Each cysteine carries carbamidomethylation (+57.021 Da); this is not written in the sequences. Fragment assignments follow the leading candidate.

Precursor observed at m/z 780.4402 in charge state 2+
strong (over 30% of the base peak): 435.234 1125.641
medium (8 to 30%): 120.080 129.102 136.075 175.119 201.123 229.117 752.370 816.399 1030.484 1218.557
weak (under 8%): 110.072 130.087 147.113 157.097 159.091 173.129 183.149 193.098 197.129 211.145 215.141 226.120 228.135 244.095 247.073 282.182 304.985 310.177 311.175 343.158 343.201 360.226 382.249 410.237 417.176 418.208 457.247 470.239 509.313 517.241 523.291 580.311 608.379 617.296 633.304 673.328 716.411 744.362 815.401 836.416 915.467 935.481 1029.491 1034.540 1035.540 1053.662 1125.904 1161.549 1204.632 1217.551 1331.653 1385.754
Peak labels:
y3 435.234
b11 1125.641
y1 175.119
imm(Y) 136.075
imm(F) 120.080
PL-CO internal 183.149
y7-NH3 935.481
PL internal 211.145
y12²⁺ 716.411
y8-NH3 iso1 1035.540
APL internal 282.182
b13 1385.754
b5 410.237
b3 226.120
y10-NH3 1204.632
y8-NH3 1034.540
b6 509.313
y6-NH3 836.416
y3-NH3 418.208
b7 608.379
Likeliest peptide: GAPLAVVVFRDPYR, 99%
Mods: none
Elemental formula: C73H114N20O18
Precursor mass error: +2.5 ppm
Share of listed intensity explained: 51%
Bond coverage: 7 of 13
Likely also present: VEIGMDVAASEFYK, charge 2, m/z 779.88; its peaks: y1 147.113, b2 229.117, y2 310.177, y3 457.247, b7 744.362, b8 815.401, y9 1029.491, y11 1217.551

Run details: The digestion used trypsin. Acquisition details: instrument Q Exactive HF-X, fragmentation HCD.